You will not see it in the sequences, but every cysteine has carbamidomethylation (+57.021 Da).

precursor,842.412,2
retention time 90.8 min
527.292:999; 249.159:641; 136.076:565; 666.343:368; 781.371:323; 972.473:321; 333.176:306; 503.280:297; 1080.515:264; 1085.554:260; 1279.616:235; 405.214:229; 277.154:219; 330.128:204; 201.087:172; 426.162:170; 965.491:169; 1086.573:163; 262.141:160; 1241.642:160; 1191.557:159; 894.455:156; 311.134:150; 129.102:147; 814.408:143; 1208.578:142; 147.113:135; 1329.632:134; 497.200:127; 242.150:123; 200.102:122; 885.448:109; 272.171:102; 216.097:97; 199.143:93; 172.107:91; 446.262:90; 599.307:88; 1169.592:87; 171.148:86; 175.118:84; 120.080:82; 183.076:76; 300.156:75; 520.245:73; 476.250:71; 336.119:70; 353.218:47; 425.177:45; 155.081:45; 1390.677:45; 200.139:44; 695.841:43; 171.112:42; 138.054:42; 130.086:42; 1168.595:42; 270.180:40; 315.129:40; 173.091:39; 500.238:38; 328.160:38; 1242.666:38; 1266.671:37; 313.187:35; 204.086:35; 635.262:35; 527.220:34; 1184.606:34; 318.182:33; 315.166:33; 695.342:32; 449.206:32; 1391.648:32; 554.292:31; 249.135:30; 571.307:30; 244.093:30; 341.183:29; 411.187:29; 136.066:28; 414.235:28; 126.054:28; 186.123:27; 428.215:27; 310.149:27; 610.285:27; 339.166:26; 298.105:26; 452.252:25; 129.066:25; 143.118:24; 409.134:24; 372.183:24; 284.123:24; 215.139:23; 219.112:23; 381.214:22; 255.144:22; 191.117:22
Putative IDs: {"YLQAQDAIDYGIADK": "very strong"}
Modifications: none
Formula: C75H114N18O26
Matched intensity: 53%
Cleavages seen: 13 of 14
Marked peaks: 129.102: y1-H2O, 130.086: y1-NH3, 136.076: immonium Y, 143.118: int GI-CO, 147.113: y1, 171.112: int GI, 172.107: int QA-CO, 200.102: int QA, 216.097: int QD-CO, 242.150: int LQ, 244.093: int QD, 249.159: a2, 262.141: y2, 277.154: b2, 300.156: int DAI, 313.187: int LQA, 315.129: int AQD, 315.166: y3-H2O, 328.160: int QAQ, 333.176: y3, 336.119: int DYG, 405.214: b3, 428.215: int QDAI, 446.262: y4, 476.250: b4, 503.280: y5, 666.343: y6, 695.342: y13-H2O++, 695.841: y13-H2O++ 13C, 781.371: y7, 885.448: b8-H2O, 894.455: y8, 965.491: y9, 1080.515: y10, 1191.557: y11-NH3, 1208.578: y11, 1279.616: y12
Likely also present: AEELGVLSAATDPGTPR (2+, m/z 842.43): 175.118: y1, 201.087: b2, 272.171: y2, 330.128: b3, 527.292: y5, 599.307: b6, 814.408: y8, 972.473: y10, 1085.554: y11, 1241.642: y13

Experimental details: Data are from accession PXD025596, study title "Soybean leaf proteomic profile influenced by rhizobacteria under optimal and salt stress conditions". Sample organism: Glycine max. The sample: material: leaf; setting: growth chamber, vermiculite; time: 28 days after planting. Protein digestion was performed with trypsin. Instrument = Q Exactive HF.